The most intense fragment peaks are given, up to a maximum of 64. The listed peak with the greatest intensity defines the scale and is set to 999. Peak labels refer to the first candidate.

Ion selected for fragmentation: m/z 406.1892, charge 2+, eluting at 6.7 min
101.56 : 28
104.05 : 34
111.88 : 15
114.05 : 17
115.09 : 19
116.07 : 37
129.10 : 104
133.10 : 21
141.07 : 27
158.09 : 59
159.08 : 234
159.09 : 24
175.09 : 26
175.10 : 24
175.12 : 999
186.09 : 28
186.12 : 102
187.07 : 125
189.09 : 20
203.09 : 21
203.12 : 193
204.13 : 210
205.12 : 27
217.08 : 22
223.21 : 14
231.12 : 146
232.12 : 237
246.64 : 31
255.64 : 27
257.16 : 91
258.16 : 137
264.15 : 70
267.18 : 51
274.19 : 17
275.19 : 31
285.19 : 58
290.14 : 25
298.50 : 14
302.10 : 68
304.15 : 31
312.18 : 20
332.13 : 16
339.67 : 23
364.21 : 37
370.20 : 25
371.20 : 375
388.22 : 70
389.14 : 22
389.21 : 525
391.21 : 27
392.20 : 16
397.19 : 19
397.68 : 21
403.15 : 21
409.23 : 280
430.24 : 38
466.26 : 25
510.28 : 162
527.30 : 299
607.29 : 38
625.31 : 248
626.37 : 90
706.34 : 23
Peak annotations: 175.12 is y_1 +R, 312.18 is y_2 +H, 409.23 is y_3 +P, 510.28 is y_4 +T, 255.64 is y_4++, 625.31 is y_5 +D, 187.07 is b_2 +DA, 302.10 is b_3 +D, 403.15 is b_4 +T, 158.09 is y_1-NH3, 246.64 is y_4-H2O++, 607.29 is y_5-H2O, 304.15 is y_5-H2O++, 339.67 is y_6-H2O++, 159.08 is a_2, 189.09 is DT-CO internal, 217.08 is DT internal
Putative peptide: DADTPHR
Estimated confidence: very strong, 99%
Other possibilities: none
Mods: none
Formula: C32H50N12O13
Precursor error: +2.2 ppm
Intensity explained: 41%
Source protein: Energy-dependent translational throttle protein EttA (ettA, Q728L7)
Location: 546-552
Organism: Nitratidesulfovibrio vulgaris
Precursor neutral mass: 810.364 Da
Order not shown by the fragments: D1-A2

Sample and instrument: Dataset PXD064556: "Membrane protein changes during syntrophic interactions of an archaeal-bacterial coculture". The study covers Nitratidesulfovibrio vulgaris str. Hildenborough and Methanococcus maripaludis S2. Recorded for this sample: material: whole cells; medium: CCMA medium, anaerobic, 37 °C; time: stationary phase. Digestion: trypsin. Instrument: Orbitrap Exploris 480 (fragmentation by HCD).